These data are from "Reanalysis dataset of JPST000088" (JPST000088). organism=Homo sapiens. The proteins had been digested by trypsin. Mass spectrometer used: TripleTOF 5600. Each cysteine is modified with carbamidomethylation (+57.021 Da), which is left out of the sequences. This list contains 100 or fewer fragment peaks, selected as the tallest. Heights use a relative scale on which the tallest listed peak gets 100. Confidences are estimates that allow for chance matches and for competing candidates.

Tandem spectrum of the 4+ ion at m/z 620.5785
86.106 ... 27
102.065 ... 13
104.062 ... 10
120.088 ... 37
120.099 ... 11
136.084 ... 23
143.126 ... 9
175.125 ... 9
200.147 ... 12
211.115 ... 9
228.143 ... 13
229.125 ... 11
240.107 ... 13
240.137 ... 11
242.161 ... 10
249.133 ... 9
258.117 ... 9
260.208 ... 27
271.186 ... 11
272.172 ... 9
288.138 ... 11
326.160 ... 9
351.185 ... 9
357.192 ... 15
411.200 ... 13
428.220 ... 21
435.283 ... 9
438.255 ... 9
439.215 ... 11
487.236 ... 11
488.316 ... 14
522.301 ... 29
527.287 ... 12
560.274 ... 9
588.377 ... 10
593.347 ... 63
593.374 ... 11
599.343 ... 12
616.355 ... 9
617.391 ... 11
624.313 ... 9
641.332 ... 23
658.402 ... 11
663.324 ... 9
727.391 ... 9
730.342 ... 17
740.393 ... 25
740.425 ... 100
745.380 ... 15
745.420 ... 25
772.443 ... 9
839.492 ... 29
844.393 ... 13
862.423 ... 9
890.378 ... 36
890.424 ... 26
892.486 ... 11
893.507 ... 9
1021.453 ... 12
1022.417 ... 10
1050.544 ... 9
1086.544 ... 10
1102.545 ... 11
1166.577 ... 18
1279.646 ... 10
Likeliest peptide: VQEAVNYGLQVLDSAFEQLDIK
Posterior probability: 0.90
PTMs: none; Mass error: +8.3 ppm; Explained intensity: 17%; Cleavages seen: 9 of 21; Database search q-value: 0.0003; Observed mass: 2478.285 Da; Residues whose order the peaks leave open: V1-A4, Y7-Q10, V11-D13, S14-A15, L19-K22
Annotated peaks: 428.220 b4, 488.316 y4, 527.287 b5, 599.343 y5-NH3, 616.355 y5, 624.313 b6-NH3, 641.332 b6, 727.391 y6-H2O, 745.420 y6, 844.393 b8-NH3, 892.486 y7, 1050.544 y9, 1102.545 b10